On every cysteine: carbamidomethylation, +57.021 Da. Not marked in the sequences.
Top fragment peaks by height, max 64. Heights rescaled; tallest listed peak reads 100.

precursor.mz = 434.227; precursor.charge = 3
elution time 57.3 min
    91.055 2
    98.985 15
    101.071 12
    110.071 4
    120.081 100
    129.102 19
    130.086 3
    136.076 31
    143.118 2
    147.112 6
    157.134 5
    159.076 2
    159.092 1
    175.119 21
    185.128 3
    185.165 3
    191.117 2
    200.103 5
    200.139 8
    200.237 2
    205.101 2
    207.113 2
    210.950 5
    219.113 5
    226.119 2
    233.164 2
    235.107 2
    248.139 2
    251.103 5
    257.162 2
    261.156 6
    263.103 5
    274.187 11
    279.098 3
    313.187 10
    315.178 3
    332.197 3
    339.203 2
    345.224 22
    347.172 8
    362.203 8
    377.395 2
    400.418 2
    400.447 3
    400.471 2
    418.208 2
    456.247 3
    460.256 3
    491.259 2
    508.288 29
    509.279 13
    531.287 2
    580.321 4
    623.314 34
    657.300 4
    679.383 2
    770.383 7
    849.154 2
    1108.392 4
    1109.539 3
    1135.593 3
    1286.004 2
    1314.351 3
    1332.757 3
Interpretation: IAQFAFDYAVR
Estimated confidence: high, 99%
Mods: none | Intensity explained: 69% | Backbone bonds with an ion: 9 of 10 | From protein: Isocitrate dehydrogenase [NAD] subunit, mitochondrial (G4V5Y0) | Precursor neutral mass: 1299.659 Da | Stretches of unproven order: I1-A2
Peak annotations: {"101.071": "imm(Q)", "120.081": "imm(F)", "136.076": "imm(Y)", "157.134": "a2", "175.119": "y1", "185.128": "b2", "191.117": "internal FA-CO", "200.103": "internal AQ", "207.113": "internal YA-CO", "219.113": "internal FA", "235.107": "internal YA", "251.103": "internal DY-CO", "257.162": "y2-NH3", "263.103": "internal FD", "274.187": "y2", "279.098": "internal DY", "313.187": "b3", "345.224": "y3", "347.172": "internal AQF", "418.208": "internal AQFA", "460.256": "b4", "491.259": "y4-NH3", "508.288": "y4", "531.287": "b5", "623.314": "y5", "770.383": "y6", "1109.539": "b10-NH3"}

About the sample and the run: The sample was prepared from Schistosoma mansoni. Recorded for this sample: material: esophageal fragment; time: adult, 45 days after mouse infection. Proteins were subjected to digestion with trypsin.